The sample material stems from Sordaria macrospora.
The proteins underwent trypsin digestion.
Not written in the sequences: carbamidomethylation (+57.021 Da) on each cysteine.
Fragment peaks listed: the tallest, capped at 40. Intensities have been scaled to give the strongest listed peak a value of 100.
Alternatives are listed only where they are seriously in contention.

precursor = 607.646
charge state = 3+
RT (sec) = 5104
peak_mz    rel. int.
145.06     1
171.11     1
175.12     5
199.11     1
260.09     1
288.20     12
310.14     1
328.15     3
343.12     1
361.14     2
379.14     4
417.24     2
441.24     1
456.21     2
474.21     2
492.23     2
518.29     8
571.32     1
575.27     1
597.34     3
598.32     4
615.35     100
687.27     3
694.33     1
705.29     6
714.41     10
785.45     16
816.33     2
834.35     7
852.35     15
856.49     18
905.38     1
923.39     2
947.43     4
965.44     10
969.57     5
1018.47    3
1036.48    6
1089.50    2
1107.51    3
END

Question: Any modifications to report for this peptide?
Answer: No.

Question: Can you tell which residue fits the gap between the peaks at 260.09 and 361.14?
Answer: Subtraction gives 101.05, which matches the residue mass of threonine (T) (101.05).

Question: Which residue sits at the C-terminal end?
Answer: Arginine (R)

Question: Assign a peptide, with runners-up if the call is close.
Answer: SGDTLCAFIAAVPTEIR (secure)

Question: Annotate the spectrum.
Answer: 175.12 = y1 | 288.20 = y2 | 417.24 = y3 | 518.29 = y4 | 615.35 = y5 | 714.41 = y6 | 785.45 = y7 | 856.49 = y8 | 969.57 = y9 | 145.06 = b2 | 260.09 = b3 | 361.14 = b4 | 705.29 = b7 | 852.35 = b8 | 965.44 = b9 | 1036.48 = b10 | 1107.51 = b11 | 597.34 = y5-18 | 598.32 = y5-17 | 343.12 = b4-18 | 456.21 = b5-18 | 687.27 = b7-18 | 834.35 = b8-18 | 947.43 = b9-18 | 1018.47 = b10-18 | 1089.50 = b11-18 | 171.11 = int(AV) | 199.11 = int(PT) | 310.14 = int(PTE-18) | 328.15 = int(PTE) | 379.14 = int(CAF) | 441.24 = int(PTEI) | 492.23 = int(LCAF)

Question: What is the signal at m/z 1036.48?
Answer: That peak, m/z 1036.48, is b10: the first 10 residues (SGDTLCAFIA), charge 1+.

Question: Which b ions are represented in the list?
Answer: b2, b3, b4, b7, b8, b9, b10 and b11.

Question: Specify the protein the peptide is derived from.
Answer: Glycylpeptide N-tetradecanoyltransferase (SMACR_07452, A0A8S8ZCQ8), residues 263 to 279.

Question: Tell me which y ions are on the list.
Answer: y1, y2, y3, y4, y5, y6, y7, y8 and y9.